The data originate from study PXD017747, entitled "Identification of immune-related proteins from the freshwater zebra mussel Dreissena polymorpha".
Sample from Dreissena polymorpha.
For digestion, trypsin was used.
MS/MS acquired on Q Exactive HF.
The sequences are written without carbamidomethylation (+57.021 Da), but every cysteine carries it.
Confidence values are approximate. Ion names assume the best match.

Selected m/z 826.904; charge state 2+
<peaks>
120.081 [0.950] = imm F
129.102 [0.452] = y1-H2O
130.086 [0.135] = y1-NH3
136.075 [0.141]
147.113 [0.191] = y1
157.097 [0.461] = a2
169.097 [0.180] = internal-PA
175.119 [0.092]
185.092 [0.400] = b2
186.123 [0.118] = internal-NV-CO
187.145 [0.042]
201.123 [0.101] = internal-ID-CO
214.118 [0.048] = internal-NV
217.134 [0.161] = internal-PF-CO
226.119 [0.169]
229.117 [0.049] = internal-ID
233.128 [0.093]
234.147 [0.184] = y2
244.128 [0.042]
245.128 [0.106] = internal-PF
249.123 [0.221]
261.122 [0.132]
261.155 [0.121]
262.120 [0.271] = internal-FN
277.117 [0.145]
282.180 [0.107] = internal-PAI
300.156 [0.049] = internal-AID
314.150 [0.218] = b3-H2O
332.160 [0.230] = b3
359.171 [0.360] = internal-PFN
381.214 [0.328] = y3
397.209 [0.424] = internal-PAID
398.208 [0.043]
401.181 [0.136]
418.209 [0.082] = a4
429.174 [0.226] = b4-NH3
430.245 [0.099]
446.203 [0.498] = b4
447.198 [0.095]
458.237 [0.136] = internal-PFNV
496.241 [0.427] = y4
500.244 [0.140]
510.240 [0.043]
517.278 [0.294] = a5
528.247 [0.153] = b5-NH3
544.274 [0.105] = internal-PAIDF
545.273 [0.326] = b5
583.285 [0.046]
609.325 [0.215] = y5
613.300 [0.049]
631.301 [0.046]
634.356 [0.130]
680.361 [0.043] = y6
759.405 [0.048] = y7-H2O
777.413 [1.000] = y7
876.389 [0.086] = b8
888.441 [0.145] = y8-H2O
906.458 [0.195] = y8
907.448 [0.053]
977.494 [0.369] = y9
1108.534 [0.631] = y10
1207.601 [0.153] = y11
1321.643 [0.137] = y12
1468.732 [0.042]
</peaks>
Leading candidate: SPFNVMAEPAIDFSK
Confidence in the match: confident, 99%
Next best: none found
Modified residues: none
Taxon: Dreissena polymorpha
Observed mass: 1651.793 Da
Stretches of unproven order: S1-P2